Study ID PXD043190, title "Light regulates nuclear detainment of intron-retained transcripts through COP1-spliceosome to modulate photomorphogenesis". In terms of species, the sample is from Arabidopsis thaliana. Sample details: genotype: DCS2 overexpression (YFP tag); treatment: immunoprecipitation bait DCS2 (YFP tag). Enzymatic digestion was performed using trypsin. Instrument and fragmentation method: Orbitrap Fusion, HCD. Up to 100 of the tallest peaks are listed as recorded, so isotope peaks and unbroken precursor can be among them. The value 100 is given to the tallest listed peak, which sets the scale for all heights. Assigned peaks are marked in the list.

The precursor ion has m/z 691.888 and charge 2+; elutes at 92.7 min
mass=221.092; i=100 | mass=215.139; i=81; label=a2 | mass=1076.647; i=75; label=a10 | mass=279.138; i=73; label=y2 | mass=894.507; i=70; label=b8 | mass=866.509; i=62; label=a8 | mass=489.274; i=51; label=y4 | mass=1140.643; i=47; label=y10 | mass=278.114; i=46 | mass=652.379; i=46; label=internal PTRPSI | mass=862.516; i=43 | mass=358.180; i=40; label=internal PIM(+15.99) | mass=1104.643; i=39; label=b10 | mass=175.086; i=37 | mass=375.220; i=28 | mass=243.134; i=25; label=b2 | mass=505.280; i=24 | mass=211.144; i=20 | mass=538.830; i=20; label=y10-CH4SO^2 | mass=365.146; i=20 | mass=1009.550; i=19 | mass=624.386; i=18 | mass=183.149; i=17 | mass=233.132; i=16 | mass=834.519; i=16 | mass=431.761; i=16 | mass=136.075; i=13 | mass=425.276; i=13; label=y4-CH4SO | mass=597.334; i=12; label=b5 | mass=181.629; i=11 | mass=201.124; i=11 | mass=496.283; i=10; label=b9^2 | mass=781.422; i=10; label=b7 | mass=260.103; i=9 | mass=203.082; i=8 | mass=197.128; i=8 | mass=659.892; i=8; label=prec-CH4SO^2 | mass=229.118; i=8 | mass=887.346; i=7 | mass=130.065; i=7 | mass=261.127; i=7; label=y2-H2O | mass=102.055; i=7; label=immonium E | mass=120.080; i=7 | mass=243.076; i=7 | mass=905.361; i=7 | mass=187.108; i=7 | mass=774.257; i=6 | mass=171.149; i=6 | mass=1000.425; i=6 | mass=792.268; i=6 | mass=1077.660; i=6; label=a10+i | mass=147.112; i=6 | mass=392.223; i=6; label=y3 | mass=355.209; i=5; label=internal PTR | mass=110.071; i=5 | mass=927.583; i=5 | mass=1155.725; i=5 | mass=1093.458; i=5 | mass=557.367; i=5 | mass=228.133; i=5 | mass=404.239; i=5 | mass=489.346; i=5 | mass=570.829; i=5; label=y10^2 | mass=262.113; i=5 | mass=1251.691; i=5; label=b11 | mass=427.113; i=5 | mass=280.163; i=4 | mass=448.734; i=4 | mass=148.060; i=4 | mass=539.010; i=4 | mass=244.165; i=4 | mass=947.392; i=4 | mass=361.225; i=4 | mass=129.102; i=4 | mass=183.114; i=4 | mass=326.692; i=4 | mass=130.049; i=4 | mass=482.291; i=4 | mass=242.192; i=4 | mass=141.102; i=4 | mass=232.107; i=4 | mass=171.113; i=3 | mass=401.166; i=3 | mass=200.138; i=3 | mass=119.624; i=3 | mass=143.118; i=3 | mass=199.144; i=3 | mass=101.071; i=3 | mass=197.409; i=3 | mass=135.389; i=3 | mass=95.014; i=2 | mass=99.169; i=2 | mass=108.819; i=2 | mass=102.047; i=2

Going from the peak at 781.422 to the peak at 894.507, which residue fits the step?
Here the gap is 113.085, a match for leucine or isoleucine (L/I) with its residue mass of 113.084.

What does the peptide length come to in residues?
It contains 12 residues.

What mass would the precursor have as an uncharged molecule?
The m/z less the proton mass (1.00728), all multiplied by 2, is 1381.761 Da.

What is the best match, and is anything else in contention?
1. LEPTRPSIPIM(+15.99)L: near certain

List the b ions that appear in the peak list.
b2, b5, b7, b8, b9, b10 and b11.